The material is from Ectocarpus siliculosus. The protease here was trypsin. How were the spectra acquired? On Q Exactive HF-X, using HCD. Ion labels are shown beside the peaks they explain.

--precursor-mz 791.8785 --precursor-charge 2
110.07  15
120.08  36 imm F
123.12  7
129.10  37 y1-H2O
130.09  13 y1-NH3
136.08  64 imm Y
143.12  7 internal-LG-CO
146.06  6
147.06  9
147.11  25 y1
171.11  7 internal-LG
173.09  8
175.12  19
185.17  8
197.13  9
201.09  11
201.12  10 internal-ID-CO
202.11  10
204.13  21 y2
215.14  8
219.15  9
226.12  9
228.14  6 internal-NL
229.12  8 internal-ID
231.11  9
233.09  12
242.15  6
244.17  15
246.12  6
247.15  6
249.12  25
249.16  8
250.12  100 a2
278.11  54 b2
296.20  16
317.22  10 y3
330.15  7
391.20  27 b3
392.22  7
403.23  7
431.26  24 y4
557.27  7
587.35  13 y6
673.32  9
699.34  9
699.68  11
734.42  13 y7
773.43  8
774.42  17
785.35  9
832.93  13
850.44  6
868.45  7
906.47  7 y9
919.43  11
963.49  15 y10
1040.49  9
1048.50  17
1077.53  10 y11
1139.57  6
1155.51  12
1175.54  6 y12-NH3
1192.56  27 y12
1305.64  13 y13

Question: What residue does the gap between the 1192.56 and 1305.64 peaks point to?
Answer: The gap comes to 113.08. The residue that fits is leucine or isoleucine (L/I), residue mass 113.08.

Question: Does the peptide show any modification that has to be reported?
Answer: No.

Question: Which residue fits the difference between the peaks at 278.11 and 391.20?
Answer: The peaks are 113.09 apart, matching leucine or isoleucine (L/I) with residue mass 113.08.

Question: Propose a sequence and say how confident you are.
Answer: {"NYIDNGGDFGVNLGK": "confident, 99%"}